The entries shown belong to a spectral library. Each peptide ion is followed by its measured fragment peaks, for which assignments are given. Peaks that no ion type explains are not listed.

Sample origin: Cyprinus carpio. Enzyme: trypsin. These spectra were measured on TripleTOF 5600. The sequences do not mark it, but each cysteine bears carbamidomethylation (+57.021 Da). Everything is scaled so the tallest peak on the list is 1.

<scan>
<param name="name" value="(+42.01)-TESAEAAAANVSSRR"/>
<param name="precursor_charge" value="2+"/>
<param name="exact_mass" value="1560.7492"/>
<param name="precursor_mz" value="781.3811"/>
<mz_array>144.068 175.117 255.096 273.105 288.117 342.125 401.218 413.164 431.183 488.251 501.780 560.215 601.817 613.253 631.255 645.332 701.363 702.287 755.324 772.393 789.435 843.456 914.498 985.518 1057.497 1114.552 1131.573 1185.601 1202.617 1387.642 1401.674</mz_array>
<intensity_array>0.11 0.22 0.70 0.23 0.22 0.52 0.17 0.68 0.41 0.17 0.45 0.85 0.17 0.22 0.52 0.75 0.22 0.29 0.23 1.00 0.22 0.46 0.58 0.70 0.11 0.28 0.11 0.23 0.11 0.45 0.17</intensity_array>
<ion>"b1" "y1" "b2-H2O" "b2" "int(ESA)" "b3-H2O" "y3-NH3" "b4-H2O" "b4" "y4-NH3" "y10 2+" "b5" "y12 2+" "b6-H2O" "b6" "y13 2+" "y6-NH3" "b7" "b8-H2O" "y7-NH3" "y7" "y8-NH3" "y9-NH3" "y10-NH3" "b11" "y11-NH3" "y11" "y12-NH3" "y12" "b14" "y14-NH3"</ion>
</scan>
Assignment confidence: 0.99

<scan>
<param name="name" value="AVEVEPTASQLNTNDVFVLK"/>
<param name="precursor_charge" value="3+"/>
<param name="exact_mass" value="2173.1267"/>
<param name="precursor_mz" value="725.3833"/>
<mz_array>102.054 120.081 129.104 143.117 147.113 171.116 228.133 260.198 270.144 300.158 357.175 359.271 399.223 485.236 528.269 598.323 605.410 720.435 797.417 814.946 815.436 834.467 888.459 935.521 994.472 1032.532 1049.563 1144.628 1162.629 1290.696 1532.803 1549.818</mz_array>
<intensity_array>0.16 0.32 0.26 0.48 0.19 0.45 0.13 0.38 0.19 1.00 0.16 0.20 0.55 0.49 0.39 0.24 0.30 0.16 0.16 0.13 0.26 0.45 0.12 0.61 0.13 0.25 0.90 0.17 0.47 0.19 0.09 0.06</intensity_array>
<ion>"imm. E" "imm. F" "y1-H2O" "a2" "y1" "b2" "int(LN)" "y2" "int(PTA)" "b3" "int(PTAS)" "y3" "b4" "int(PTASQ)" "b5" "int(PTASQL)" "y5" "y6" "b8" "y15-H2O 2+" "y15-NH3 2+" "y7" "y16 2+" "y8" "b10-H2O" "y9-NH3" "y9" "y10-H2O" "y10" "y11" "y14-NH3" "y14"</ion>
</scan>
Assignment confidence: 0.99